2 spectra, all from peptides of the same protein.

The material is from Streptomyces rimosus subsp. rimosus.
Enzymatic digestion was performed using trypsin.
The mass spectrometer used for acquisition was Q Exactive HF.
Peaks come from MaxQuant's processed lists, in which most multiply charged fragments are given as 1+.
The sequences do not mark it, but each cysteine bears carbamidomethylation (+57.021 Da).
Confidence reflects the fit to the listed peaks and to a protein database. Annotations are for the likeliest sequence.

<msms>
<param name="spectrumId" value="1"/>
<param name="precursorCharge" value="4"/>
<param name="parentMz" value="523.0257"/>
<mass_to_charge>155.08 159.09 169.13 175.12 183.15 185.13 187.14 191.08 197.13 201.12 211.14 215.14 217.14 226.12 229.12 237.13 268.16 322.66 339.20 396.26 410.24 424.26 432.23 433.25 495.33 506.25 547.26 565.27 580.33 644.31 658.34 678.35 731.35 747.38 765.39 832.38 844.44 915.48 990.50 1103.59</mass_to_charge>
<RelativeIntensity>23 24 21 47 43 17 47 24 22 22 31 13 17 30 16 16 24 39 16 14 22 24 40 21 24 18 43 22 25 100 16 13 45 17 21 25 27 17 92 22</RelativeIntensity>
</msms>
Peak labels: 175.12 (y1); 432.23 (y3); 547.26 (y4); 644.31 (y5); 322.66 (y5++); 731.35 (y6); 844.44 (y7); 915.48 (y8); 229.12 (b2); 565.27 (b6); 678.35 (b7); 765.39 (b8); 990.50 (b11); 1103.59 (b12); 747.38 (b8-H2O); 201.12 (a2); 155.08 (internal PG); 185.13 (internal AL); 226.12 (internal PGA); 339.20 (internal PGAL); 410.24 (internal PGALA); 159.09 (imm. W)
Peptide candidates:
1. LDAHGALSPGALAALSPDAWR	almost certain

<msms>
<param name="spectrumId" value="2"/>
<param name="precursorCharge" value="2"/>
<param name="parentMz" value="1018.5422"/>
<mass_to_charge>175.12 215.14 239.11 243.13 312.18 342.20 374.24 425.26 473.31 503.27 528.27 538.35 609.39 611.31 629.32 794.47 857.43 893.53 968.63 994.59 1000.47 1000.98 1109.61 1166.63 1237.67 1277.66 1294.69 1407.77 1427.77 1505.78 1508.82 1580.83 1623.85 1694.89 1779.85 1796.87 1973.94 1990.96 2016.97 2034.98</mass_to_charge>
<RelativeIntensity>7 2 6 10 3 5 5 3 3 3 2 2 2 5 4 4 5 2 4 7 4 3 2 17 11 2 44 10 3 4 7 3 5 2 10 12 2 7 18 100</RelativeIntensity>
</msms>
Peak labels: 175.12 (y1); 312.18 (y2); 425.26 (y3); 538.35 (y4); 609.39 (y5); 794.47 (y7); 893.53 (y8); 994.59 (y9); 1109.61 (y10); 1166.63 (y11); 1237.67 (y12); 1294.69 (y13); 1407.77 (y14); 1508.82 (y15); 1623.85 (y16); 1694.89 (y17); 243.13 (b2); 342.20 (b3); 528.27 (b5); 629.32 (b6); 1277.66 (y13-NH3); 611.31 (b6-H2O); 215.14 (a2)
Peptide candidates:
1. IEVADTIGAGDTVNAALLHR	almost certain

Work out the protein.
2-dehydro-3-deoxygluconokinase (kdgK4, A0ABY3ZB61).

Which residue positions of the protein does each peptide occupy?
IEVADTIGAGDTVNAALLHR (244-263), LDAHGALSPGALAALSPDAWR (264-284).

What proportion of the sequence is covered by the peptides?
They cover 41 of 315 residues (13%).